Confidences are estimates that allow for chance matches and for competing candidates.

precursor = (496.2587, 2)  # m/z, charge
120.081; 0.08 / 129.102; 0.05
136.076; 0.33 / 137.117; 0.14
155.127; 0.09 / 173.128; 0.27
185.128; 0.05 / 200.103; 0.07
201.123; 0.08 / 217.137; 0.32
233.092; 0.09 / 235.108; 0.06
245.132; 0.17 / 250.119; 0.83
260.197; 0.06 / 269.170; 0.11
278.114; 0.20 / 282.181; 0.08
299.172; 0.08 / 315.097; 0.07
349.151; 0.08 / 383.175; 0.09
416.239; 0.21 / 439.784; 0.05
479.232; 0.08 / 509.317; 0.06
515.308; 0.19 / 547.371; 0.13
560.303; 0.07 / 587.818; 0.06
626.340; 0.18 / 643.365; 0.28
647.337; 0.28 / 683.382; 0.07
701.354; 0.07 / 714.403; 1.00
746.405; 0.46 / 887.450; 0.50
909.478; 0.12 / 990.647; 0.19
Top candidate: NYAQVFNK(+8) (very strong, 99%)
Modifications: a heavy SILAC label on K8; Theoretical neutral mass: 990.5014 Da; Precursor error: +1.4 ppm; Bonds covered: 6 of 7; Protein: eIF5-mimic protein 1 (BZW2, Q9Y6E2); Taxon: Homo sapiens; Stretches of unproven order: N1-Y2
Fragment ions: {"155.13": "y1", "269.17": "y2", "416.24": "y3", "515.31": "y4", "643.37": "y5", "714.40": "y6", "278.11": "b2", "349.15": "b3", "137.12": "y1-18", "626.34": "y5-17", "250.12": "a2", "200.10": "AQ internal", "235.11": "YA internal", "299.17": "AQV internal", "120.08": "Imm-F", "136.08": "Imm-Y"}

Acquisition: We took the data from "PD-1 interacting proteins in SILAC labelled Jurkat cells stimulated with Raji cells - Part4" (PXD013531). The material is from Homo sapiens. Jurkat-PD-1-OST cells mixed with SILAC heavy (Lys8/Arg10) Raji cells plus SEE, lysed in n-dodecyl-β-maltoside, Strep-Tactin affinity purification, trypsin digestion; Orbitrap Fusion Lumos HCD data-dependent acquisition. The digesting enzyme was trypsin. Data were collected on Orbitrap Fusion Lumos. Processing: isotope clusters collapsed and converted to charge 1; other peaks left as measured.